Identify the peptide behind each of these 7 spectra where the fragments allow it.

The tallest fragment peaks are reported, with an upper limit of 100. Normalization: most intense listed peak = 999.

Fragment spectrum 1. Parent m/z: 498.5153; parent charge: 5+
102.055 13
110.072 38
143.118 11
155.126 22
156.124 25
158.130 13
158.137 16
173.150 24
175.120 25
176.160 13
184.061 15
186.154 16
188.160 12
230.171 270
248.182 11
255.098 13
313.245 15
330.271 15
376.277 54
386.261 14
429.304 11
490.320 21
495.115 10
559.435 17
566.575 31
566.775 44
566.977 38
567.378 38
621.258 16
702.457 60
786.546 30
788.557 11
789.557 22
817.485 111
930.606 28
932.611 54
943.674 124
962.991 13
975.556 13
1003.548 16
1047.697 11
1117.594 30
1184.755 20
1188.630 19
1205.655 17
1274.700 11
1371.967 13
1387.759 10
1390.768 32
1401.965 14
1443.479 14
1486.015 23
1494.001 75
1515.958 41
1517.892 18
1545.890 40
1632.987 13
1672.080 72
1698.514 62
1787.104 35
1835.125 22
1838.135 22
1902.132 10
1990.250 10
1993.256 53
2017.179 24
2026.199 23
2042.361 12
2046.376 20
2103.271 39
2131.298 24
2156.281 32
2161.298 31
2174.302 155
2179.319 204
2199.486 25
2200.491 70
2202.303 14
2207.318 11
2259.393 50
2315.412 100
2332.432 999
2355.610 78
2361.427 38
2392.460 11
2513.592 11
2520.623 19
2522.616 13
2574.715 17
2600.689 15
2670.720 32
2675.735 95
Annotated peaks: 230.171 (whole tag), 943.674 (y4), 817.485 (b3), 1672.080 (y9), 702.457 (b2), 376.277 (y1), 1545.890 (b8), 1787.104 (y10), 1117.594 (b6), 1486.015 (y7), 1188.630 (b7), 1517.892 (a8), 559.435 (a1), 1003.548 (b5), 975.556 (a5), 102.055 (imm. E), 1371.967 (y6), 1902.132 (y11), 495.115 (p-17^5+)
Candidates, best first: {"(tmt)-K(tmt)DDGENAK(tmt)PIK(tmt)K(tmt)": "99%"}
Calculated monoisotopic mass: 2487.5399 Da; Protein: Ribonucleases P/MRP protein subunit POP1 (POP1, Q99575); Taxon: Homo sapiens; Observed mass: 2487.540 Da; Order not fixed by the main ion series: G4-E5, P9-K11

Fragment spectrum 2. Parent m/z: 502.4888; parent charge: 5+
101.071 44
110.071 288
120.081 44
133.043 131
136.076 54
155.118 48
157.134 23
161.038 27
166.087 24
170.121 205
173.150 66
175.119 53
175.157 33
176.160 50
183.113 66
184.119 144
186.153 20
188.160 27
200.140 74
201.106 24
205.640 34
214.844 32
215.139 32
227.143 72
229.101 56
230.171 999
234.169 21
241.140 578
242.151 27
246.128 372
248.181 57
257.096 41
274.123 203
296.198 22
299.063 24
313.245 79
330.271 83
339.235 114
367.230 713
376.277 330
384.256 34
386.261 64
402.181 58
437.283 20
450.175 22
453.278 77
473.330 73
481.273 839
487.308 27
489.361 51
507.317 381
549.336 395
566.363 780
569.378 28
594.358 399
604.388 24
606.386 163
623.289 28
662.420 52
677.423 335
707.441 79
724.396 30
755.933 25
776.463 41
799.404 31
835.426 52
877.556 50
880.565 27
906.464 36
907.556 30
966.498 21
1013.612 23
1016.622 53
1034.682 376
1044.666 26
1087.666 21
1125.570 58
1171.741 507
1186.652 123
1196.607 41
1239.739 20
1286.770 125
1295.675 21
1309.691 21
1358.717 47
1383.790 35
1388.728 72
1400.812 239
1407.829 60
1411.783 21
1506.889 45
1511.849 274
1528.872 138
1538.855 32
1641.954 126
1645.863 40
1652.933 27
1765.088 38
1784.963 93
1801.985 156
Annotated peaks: 230.171 (whole tag), 481.273 (b2), 566.363 (a3), 367.230 (b1), 241.140 (b2^2+), 1171.741 (y6), 594.358 (b3), 507.317 (y2), 1034.682 (y5), 246.128 (internal IC(cam)-28), 677.423 (y4), 376.277 (y1), 110.071 (imm. H), 1511.849 (y9-17), 1400.812 (y8), 274.123 (internal IC(cam)), 606.386 (y3), 1801.985 (y11), 184.119 (b1^2+), 1528.872 (y9), 133.043 (imm. C(cam)), 1641.954 (y10), 1286.770 (y7), 339.235 (a1), 1784.963 (y11-17), 707.441 (b4), 453.278 (a2), 402.181 (internal C(cam)LQ), 101.071 (imm. Q), 1383.790 (y8-17), 724.396 (internal NDHK(tmt)), 242.151 (internal LQ), 755.933 (y9-18^2+)
Candidates, best first: {"(tmt)-HNIIC(cam)LQNDHK(tmt)AVMK(tmt)": "99%"}
Calculated monoisotopic mass: 2507.4073 Da; Protein: 26S proteasome non-ATPase regulatory subunit 9 (PSMD9, O00233); Taxon: Homo sapiens; Observed mass: 2507.408 Da; Order not fixed by the main ion series: none

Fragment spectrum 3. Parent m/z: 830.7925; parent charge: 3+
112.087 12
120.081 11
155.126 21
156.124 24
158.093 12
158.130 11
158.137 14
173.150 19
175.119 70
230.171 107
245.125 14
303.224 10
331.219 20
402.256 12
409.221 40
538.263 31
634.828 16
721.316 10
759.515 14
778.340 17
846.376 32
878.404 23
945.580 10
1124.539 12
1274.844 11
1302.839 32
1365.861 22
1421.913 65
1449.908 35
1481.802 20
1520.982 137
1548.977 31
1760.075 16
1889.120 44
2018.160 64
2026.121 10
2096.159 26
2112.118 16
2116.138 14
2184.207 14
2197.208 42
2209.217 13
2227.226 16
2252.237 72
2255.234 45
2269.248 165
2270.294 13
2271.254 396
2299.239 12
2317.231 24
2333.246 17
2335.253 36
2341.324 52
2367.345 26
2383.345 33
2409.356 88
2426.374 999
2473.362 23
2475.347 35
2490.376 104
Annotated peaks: 1520.982 (a8), 230.171 (whole tag), 2490.376 (p), 175.119 (y1), 1421.913 (a7), 2018.160 (b12-64), 1889.120 (b11-64), 409.221 (y3), 1449.908 (b7), 1302.839 (b6), 1548.977 (b8), 538.263 (y4), 2096.159 (y14-64), 878.404 (y7-64), 1481.802 (y10-64), 331.219 (b1), 778.340 (y6-17), 1760.075 (b10-64), 245.125 (y2-17), 759.515 (b3), 158.093 (y1-17), 402.256 (b2), 2299.239 (b14-17), 1124.539 (y9-64), 112.087 (imm. R-17), 120.081 (imm. F), 1274.844 (a6), 303.224 (a1), 945.580 (b5)
Candidates, best first: {"(tmt)-TAK(tmt)GEK(tmt)FVM(ox)QEEFSR": "90%"}
Calculated monoisotopic mass: 2489.3557 Da; Protein: Protein disulfide-isomerase A3 (PDIA3, P30101); Taxon: Homo sapiens; Observed mass: 2489.356 Da; Order not fixed by the main ion series: G4-E5, M9-E11, F13-S14

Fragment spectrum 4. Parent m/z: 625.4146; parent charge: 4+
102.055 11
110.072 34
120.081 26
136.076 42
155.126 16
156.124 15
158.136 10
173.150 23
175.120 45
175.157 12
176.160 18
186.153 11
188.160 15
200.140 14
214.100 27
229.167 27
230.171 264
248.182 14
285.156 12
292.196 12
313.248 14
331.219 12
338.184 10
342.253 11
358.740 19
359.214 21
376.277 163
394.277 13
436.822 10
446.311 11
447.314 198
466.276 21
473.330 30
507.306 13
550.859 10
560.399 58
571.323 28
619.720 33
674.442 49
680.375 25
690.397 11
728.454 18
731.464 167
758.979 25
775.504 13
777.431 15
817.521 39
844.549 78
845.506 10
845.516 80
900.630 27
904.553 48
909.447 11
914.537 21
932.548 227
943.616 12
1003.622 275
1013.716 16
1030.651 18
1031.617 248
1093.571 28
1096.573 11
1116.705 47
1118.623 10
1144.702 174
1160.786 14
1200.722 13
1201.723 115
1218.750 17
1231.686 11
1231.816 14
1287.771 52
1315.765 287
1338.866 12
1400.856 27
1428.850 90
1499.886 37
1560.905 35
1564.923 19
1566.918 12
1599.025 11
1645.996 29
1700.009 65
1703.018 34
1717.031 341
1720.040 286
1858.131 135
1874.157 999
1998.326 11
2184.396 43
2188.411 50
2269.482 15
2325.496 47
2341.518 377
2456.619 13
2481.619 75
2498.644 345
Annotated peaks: 2498.644 (p), 230.171 (whole tag), 376.277 (y1), 473.330 (y2), 900.630 (b4), 120.081 (imm. F), 728.454 (y5), 1013.716 (b5), 1160.786 (b6), 394.277 (b3^2+), 1338.866 (y8), 1599.025 (y10)
Candidates, best first: {"(tmt)-SK(tmt)LILFPRK(tmt)PSAPK(tmt)": "90%"}
Calculated monoisotopic mass: 2497.6284 Da; Protein: Large ribosomal subunit protein eL13 (RPL13, P26373); Taxon: Homo sapiens; Observed mass: 2497.629 Da; Order not fixed by the main ion series: S1-L3, P7-K9, P10-A12

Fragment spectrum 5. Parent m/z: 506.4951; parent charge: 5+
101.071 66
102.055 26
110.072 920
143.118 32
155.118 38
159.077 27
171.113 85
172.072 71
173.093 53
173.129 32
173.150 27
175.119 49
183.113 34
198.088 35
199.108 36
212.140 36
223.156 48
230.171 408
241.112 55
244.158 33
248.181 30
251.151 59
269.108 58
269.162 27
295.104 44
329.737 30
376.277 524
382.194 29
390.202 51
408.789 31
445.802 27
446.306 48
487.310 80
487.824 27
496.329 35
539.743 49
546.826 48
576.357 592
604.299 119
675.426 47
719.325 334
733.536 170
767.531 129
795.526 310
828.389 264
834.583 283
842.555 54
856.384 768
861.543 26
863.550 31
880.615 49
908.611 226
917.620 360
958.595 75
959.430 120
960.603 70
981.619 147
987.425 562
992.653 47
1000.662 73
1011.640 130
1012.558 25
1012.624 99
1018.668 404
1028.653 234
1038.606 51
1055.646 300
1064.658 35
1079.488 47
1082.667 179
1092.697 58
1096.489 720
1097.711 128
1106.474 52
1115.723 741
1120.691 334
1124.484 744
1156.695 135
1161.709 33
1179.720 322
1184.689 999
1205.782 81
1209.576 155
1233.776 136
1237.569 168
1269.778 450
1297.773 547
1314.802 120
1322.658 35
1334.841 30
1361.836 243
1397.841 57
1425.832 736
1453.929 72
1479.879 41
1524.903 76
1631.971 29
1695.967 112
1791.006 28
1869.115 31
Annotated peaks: 1184.689 (b6), 110.072 (imm. H), 1425.832 (b8), 576.357 (y3), 1297.773 (b7), 376.277 (y1), 1269.778 (a7), 230.171 (whole tag), 1120.691 (b6-64), 795.526 (b3), 1055.646 (b5), 1361.836 (b8-64), 908.611 (b4), 1233.776 (b7-64), 1156.695 (a6), 767.531 (a3), 1695.967 (b11), 487.310 (y2-18), 1524.903 (b9), 101.071 (imm. Q), 1397.841 (a8), 880.615 (a4), 675.426 (y4), 244.158 (y2-18^2+), 329.737 (b2^2+), 1631.971 (b11-64), 445.802 (b4-18^2+), 102.055 (imm. E)
Candidates, best first: {"(tmt)-K(tmt)AHLM(ox)EIQVNGGTVAEK(tmt)": "98%"}
Calculated monoisotopic mass: 2527.4401 Da; Protein: Large ribosomal subunit protein uL3 (RPL3, P39023); Taxon: Homo sapiens; Observed mass: 2527.439 Da; Order not fixed by the main ion series: K1-A2, N10-G11, G12-T13, A15-E16

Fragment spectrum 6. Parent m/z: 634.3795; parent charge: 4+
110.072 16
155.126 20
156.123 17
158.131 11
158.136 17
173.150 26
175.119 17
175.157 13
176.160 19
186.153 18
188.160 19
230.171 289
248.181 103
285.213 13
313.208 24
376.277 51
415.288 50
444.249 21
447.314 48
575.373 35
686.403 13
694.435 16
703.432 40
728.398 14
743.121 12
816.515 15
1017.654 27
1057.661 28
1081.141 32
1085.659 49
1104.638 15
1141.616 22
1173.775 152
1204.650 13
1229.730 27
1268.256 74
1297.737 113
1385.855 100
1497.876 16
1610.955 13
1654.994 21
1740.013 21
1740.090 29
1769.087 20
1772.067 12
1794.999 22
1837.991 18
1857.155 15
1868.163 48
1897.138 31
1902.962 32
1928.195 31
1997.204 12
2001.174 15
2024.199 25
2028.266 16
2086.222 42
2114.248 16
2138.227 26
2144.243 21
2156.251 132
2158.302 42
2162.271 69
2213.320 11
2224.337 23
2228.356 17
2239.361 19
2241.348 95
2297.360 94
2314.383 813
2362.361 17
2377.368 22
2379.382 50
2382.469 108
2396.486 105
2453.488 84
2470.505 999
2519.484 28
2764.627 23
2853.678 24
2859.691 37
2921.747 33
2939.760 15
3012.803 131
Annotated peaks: 230.171 (whole tag), 1173.775 (y6), 1297.737 (b8-64), 1385.855 (y8), 376.277 (y1), 1085.659 (b6-64), 447.314 (y2), 2158.302 (y13), 703.432 (y4), 575.373 (y3), 1928.195 (y11), 2024.199 (b12-64), 444.249 (b2-64), 1654.994 (b9-64), 816.515 (y5), 1857.155 (y10), 728.398 (b5-64), 686.403 (y4-17)
Candidates, best first: {"(tmt)-M(ox)MVANK(tmt)PDK(tmt)IQQAK(tmt)": "75%", "(tmt)-MM(ox)VANK(tmt)PDK(tmt)IQQAK(tmt)": "15%"}
The site of the modification is ambiguous.
Protein: Sorting nexin-2 (SNX2, O60749); Taxon: Homo sapiens; Observed mass: 2533.489 Da

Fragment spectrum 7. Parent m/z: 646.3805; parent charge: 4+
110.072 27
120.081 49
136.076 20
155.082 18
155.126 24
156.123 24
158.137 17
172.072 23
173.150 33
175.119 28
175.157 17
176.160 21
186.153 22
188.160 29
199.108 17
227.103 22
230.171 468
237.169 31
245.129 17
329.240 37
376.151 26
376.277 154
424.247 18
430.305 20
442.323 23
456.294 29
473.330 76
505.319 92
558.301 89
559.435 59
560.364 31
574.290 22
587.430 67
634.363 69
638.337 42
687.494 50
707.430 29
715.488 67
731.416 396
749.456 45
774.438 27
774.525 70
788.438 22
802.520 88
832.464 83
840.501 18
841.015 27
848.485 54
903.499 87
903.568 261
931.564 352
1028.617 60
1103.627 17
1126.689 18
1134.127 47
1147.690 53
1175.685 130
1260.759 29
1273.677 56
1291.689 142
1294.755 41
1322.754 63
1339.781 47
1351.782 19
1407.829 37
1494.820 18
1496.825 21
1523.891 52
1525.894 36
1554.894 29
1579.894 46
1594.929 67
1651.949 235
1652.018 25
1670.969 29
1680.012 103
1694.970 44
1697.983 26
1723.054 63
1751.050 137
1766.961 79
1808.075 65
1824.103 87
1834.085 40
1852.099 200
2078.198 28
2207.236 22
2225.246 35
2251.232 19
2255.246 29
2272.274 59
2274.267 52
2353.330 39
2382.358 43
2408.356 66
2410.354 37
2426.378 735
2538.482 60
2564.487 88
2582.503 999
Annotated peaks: 2582.503 (p), 230.171 (whole tag), 731.416 (y4), 931.564 (b4), 903.568 (a4), 1651.949 (y10), 1852.099 (b10), 376.277 (y1), 1751.050 (b9), 1175.685 (b6), 1680.012 (b8), 505.319 (y2), 802.520 (b3), 1824.103 (a10), 903.499 (y6), 832.464 (y5), 774.525 (a3), 634.363 (y3), 587.430 (b1), 715.488 (b2), 1322.754 (b7), 1723.054 (a9), 1028.617 (b5), 559.435 (a1), 1147.690 (a6), 687.494 (a2), 120.081 (imm. F), 749.456 (internal PFFK(tmt)), 1294.755 (a7), 1834.085 (b10-18), 1407.829 (y8), 1554.894 (y9), 1260.759 (y7), 2078.198 (b12), 1652.018 (a8), 2207.236 (b13)
Candidates, best first: {"(tmt)-K(tmt)QSEPFFK(tmt)ATPEEK(tmt)": "99%"}
Calculated monoisotopic mass: 2581.4927 Da; Protein: Glucose-6-phosphate 1-dehydrogenase (G6PD, P11413); Taxon: Homo sapiens; Observed mass: 2581.493 Da; Order not fixed by the main ion series: none

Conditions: Source species: Homo sapiens. Proteolytic enzyme: trypsin. Acquired on Q Exactive HF-X. Multiply charged fragments may be listed at their singly charged m/z, since the data were charge-deconvoluted.